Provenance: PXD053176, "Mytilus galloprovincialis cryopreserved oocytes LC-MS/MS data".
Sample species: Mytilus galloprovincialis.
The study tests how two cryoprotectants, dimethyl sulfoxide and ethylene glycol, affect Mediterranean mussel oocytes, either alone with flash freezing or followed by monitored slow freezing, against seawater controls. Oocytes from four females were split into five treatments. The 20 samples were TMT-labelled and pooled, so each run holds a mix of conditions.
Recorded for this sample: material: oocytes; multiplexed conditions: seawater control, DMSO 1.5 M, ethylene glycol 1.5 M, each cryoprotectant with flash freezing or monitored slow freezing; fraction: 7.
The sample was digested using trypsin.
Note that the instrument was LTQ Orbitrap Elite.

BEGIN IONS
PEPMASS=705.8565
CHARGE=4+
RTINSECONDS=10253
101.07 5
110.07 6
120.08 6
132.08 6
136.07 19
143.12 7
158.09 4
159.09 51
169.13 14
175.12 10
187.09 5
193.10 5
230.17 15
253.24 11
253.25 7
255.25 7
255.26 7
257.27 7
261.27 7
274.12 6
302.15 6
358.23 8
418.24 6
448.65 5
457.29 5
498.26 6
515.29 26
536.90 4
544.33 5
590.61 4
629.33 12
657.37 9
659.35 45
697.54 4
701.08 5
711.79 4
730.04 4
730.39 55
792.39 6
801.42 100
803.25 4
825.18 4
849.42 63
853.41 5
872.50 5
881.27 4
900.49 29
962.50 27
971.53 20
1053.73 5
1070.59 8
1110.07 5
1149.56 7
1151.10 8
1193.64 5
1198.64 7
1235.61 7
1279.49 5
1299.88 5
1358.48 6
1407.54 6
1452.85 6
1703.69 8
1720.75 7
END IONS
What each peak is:
  801.42 b6+
  849.42 y8+
  730.39 b5+
  159.09 W immonium
  659.35 b4+
  900.49 b7+
  962.50 y9+
  515.29 y5+
  971.53 b8+
  136.07 Y immonium
  230.17 intact tag
  629.33 y6+
  175.12 y1+
  1070.59 b9+
  358.23 b1+
  1235.61 y11+
  498.26 y5-NH3+
  274.12 WS internal
  302.15 y3-NH3+
  418.24 y4+
  792.39 y7+
  101.07 Q immonium
  872.50 a7+
  544.33 b3+
  457.29 b2+
  158.09 y1-NH3+
What it could be:
* [TMT6plex]-QVSDAAVAVQGSGWSWLGYNPVSGR - 99%
Modifications: a TMT 6/10/11-plex tag on the N-terminus
Molecular formula: C123[13C]4H191N34[15N]O38
Theoretical neutral mass: 2819.4194 Da
Mass error: -8.0 ppm
Bond coverage: 17 of 24
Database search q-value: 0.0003
Neutral mass: 2819.397 Da